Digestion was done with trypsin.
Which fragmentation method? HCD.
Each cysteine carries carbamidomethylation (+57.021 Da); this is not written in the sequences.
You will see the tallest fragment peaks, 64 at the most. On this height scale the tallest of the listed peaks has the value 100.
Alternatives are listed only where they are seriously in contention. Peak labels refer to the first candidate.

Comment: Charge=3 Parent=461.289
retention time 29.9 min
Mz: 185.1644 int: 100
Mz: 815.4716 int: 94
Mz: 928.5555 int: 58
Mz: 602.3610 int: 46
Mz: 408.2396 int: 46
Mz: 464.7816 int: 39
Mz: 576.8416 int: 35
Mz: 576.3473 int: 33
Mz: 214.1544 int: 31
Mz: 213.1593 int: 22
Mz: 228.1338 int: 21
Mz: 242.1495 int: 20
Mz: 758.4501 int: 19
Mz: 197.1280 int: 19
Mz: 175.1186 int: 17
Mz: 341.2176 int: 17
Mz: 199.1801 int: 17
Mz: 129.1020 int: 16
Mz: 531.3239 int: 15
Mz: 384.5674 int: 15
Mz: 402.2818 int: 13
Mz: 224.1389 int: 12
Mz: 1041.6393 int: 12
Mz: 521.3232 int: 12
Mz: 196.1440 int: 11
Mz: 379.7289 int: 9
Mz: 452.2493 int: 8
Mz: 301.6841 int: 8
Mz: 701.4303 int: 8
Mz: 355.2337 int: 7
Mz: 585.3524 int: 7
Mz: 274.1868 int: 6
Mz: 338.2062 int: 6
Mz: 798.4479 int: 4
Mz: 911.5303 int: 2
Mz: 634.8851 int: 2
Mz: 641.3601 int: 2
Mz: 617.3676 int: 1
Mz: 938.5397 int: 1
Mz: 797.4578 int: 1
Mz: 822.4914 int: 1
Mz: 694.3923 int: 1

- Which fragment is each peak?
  [(175.1186, "y1"), (274.1868, "y2"), (402.2818, "y3"), (531.3239, "y4"), (602.3610, "y5"), (301.6841, "y5++"), (701.4303, "y6"), (758.4501, "y7"), (379.7289, "y7++"), (815.4716, "y8"), (408.2396, "y8++"), (928.5555, "y9"), (464.7816, "y9++"), (1041.6393, "y10"), (521.3232, "y10++"), (585.3524, "y11++"), (634.8851, "y12++"), (213.1593, "b2"), (341.2176, "b3"), (797.4578, "y8-H2O"), (798.4479, "y8-NH3"), (911.5303, "y9-NH3"), (576.3473, "y11-H2O++"), (576.8416, "y11-NH3++"), (185.1644, "a2"), (214.1544, "internal QL-CO"), (228.1338, "internal VQ"), (242.1495, "internal QL"), (355.2337, "internal QLL")]

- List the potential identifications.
  LVQLLGGVAEKVR
Match probability: 99%

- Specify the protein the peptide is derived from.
  Phosphatidylinositol 4-phosphate 3-kinase C2 domain-containing subunit alpha (PIK3C2A, O00443), residues 1052 to 1064.

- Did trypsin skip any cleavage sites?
  1, after K11.

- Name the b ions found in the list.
  b2 and b3.

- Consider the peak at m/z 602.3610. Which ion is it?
  The ion y5 gives the peak at m/z 602.3610; it corresponds to the last 5 residues (AEKVR), charge 1+.